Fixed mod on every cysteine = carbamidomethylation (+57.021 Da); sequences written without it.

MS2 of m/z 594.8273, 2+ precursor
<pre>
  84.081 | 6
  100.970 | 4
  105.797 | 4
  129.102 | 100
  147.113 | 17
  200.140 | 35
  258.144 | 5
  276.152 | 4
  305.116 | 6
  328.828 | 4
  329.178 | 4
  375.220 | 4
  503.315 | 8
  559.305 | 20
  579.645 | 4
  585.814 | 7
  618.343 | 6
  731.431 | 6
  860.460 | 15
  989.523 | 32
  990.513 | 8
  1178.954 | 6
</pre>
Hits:
1. AKEELDKVEK [very high, 99%]
Calculated monoisotopic mass: 1187.6398 Da; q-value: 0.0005; Protein match: Calreticulin (PSYICH_LOCUS3617, A0A9P0CJQ3); Position in protein: 355-364; Taxon: Psylliodes chrysocephalus; Order not shown by the fragments: none
Explained peaks:
<pre>
  84.081 | 6 <imm. K-NH3>
  100.970 | 4 <unknown>
  105.797 | 4 <unknown>
  129.102 | 100 <y1-H2O>
  147.113 | 17 <y1>
  200.140 | 35 <b2>
  258.144 | 5 <y2-H2O>
  276.152 | 4 <y2>
  305.116 | 6 <unknown>
  328.828 | 4 <unknown>
  329.178 | 4 <b3>
  375.220 | 4 <y3>
  503.315 | 8 <y4>
  559.305 | 20 <y9(2+)>
  579.645 | 4 <unknown>
  585.814 | 7 <parent-H2O(2+)>
  618.343 | 6 <y5>
  731.431 | 6 <y6>
  860.460 | 15 <y7>
  989.523 | 32 <y8>
  990.513 | 8 <unknown>
  1178.954 | 6 <unknown>
</pre>

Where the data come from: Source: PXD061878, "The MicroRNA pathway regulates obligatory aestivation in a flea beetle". The sample is from Psylliodes chrysocephalus. Sample conditions: material: whole body, adult females (pool of 4). Cleavage enzyme: trypsin. Recorded with HCD fragmentation (instrument: Q Exactive).